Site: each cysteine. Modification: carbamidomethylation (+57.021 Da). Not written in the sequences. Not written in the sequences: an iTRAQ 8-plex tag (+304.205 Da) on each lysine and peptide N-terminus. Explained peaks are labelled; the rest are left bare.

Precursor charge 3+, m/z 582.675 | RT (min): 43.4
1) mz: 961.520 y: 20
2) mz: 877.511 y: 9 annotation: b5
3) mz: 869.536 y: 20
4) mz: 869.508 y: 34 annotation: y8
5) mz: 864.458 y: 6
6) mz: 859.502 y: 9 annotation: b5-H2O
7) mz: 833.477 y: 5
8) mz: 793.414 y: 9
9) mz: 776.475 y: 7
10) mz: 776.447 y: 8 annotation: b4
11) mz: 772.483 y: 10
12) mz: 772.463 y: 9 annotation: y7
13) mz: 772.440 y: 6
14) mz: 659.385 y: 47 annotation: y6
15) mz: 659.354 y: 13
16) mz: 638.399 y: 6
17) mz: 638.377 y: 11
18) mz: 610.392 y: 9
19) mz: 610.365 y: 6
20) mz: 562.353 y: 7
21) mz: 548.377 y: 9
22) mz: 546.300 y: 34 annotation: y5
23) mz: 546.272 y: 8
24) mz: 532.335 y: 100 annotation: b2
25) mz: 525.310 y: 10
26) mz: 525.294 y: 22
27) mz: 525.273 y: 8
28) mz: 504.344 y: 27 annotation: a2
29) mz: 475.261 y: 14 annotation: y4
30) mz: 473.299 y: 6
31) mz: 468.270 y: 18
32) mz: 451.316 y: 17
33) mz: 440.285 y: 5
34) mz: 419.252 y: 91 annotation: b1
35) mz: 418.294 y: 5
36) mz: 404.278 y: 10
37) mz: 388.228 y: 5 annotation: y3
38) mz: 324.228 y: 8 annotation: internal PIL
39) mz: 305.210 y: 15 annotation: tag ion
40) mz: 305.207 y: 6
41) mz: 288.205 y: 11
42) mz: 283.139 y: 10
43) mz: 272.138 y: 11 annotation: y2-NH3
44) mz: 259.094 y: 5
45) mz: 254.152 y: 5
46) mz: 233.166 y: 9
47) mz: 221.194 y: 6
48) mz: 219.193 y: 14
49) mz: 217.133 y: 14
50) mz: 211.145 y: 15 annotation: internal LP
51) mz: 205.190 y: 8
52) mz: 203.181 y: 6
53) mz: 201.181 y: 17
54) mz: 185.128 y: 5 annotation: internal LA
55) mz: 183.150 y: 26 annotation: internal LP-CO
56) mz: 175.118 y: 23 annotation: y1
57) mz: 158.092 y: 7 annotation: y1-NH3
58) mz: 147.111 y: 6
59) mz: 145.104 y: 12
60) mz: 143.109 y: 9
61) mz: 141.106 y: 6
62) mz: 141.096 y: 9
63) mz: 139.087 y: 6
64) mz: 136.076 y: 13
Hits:
1. NLPFTPILASVNR | confident, 99%
Calculated monoisotopic mass: 1745.0143 Da
Intensity explained: 54%
Backbone bonds with an ion: 10 of 12
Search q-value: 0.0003
Protein's organism: Felis catus
Observed mass: 1745.003 Da
Residues the ladder does not order: P3-F4, V11-N12

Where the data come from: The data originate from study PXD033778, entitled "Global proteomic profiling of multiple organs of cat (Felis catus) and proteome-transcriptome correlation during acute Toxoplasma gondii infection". The biological source of the sample is Felis catus. The sample: time: 7 days post-infection. The proteins had been digested by trypsin. These spectra were measured on TripleTOF 5600.